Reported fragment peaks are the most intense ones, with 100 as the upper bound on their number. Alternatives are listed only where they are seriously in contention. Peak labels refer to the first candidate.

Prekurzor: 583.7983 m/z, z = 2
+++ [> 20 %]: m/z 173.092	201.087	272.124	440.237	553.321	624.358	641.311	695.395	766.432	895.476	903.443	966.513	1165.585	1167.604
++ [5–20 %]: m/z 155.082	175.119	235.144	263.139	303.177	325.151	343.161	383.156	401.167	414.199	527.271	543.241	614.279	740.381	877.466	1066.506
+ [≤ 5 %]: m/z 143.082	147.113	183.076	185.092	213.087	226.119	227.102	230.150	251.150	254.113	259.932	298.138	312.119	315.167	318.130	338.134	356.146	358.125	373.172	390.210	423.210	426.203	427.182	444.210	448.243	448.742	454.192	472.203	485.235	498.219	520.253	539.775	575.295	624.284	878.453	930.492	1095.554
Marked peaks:
* 143.082 = AA internal
* 173.092 = a2
* 175.119 = y1
* 183.076 = b2-H2O
* 201.087 = b2
* 251.150 = IH internal
* 254.113 = b3-H2O
* 272.124 = b3
* 303.177 = y3
* 343.161 = AEAA internal
* 373.172 = a4
* 383.156 = b4-H2O
* 401.167 = b4
* 423.210 = y4-NH3
* 440.237 = y4
* 444.210 = a5
* 448.243 = y9++
* 454.192 = b5-H2O
* 472.203 = b5
* 543.241 = b6
* 553.321 = y5
* 614.279 = b7
* 624.358 = y6
* 695.395 = y7
* 766.432 = y8
* 877.466 = y9-H2O
* 878.453 = y9-NH3
* 895.476 = y9
* 966.513 = y10
* 1095.554 = y11
Rank 1: AEAEAAAIHGAR
Reliability: high, 99%
Also possible: -
Intensity explained: 73%; Protein match: RNA-binding protein 26 (Rbm26, Q6NZN0); Species: Mus musculus; Measured neutral mass: 1165.582 Da; Residues the ladder does not order: G10-A11

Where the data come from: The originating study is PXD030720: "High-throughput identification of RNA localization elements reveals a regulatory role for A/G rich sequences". The sample analysed here came from Mus musculus. Recorded for this sample: material: RNA pull-down eluate from differentiated neuronal cell lysate; extract: desthiobiotinylated RNA affinity purification. The protein sample was treated with trypsin for digestion. The measurements were made on Q Exactive HF. These are deconvoluted peaks, so an ion of higher charge, the precursor included, can appear at its 1+ m/z.